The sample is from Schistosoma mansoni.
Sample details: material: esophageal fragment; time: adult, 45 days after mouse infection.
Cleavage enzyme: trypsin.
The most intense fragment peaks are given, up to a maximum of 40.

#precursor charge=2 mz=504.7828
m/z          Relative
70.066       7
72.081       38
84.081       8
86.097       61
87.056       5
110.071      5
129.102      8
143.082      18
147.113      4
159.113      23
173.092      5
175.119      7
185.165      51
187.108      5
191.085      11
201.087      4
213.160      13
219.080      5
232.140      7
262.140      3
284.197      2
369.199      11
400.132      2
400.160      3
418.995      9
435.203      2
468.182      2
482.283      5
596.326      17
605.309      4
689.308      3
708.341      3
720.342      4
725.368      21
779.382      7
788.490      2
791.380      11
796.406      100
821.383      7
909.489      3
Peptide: VIAENLHGR
Reliability: 99%
Other contenders: n/a
Elemental formula: C43H73N15O13 | Calculated mass: 1007.5512 Da | Explained intensity: 72% | Backbone bonds with an ion: 8 of 8 | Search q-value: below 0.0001 | Order taken from the database: none
Fragment ions: 72.081 [V immonium]; 86.097 [L/I immonium]; 87.056 [N immonium]; 110.071 [H immonium]; 173.092 [int AE-CO]; 175.119 [y1]; 185.165 [a2]; 201.087 [int AE]; 213.160 [b2]; 232.140 [y2]; 284.197 [b3]; 369.199 [y3]; 482.283 [y4]; 596.326 [y5]; 708.341 [y6-NH3]; 725.368 [y6]; 779.382 [y7-NH3]; 796.406 [y7]; 909.489 [y8]